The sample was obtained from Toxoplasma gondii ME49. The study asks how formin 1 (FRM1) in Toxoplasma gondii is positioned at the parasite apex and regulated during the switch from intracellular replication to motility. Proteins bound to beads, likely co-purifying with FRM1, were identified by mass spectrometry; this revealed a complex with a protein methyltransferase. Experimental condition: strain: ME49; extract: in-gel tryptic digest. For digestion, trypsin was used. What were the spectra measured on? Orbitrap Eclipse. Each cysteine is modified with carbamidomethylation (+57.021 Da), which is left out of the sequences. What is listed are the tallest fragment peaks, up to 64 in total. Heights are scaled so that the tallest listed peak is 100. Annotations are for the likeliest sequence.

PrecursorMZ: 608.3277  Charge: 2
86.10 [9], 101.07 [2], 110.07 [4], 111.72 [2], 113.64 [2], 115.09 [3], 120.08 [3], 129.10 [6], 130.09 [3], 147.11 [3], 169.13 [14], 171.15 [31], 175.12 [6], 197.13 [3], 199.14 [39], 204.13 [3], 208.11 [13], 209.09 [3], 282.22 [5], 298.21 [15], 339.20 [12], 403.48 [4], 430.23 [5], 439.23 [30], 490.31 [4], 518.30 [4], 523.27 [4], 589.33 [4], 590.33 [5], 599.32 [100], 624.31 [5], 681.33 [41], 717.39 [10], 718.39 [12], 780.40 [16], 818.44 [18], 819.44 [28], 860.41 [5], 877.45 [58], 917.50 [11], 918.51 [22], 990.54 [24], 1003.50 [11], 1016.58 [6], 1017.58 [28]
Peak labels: [(175.12, "y1"), (523.27, "y4"), (624.31, "y5"), (681.33, "y6"), (780.40, "y7"), (877.45, "y8"), (439.23, "y8^2+"), (990.54, "y9"), (339.20, "b3"), (430.23, "y8-H2O^2+"), (208.11, "b2-H2O"), (209.09, "b2-NH3"), (518.30, "b5-NH3"), (101.07, "a1"), (599.32, "prec-H2O^2+"), (169.13, "PV-CO internal"), (197.13, "PV internal"), (86.10, "L/I immonium")]
Interpretation: QPLPVGTQYGR
Match confidence: confident
Modified residues: none
Error: +0.1 ppm
Matched intensity: 55%
Cleavages seen: 7 of 10
From protein: Uncharacterized protein (TGME49_262935, S8GD01)
Location: 559-569
Protein's organism: Toxoplasma gondii
Precursor neutral mass: 1214.641 Da
Order not shown by the fragments: Q1-P2, Q8-G10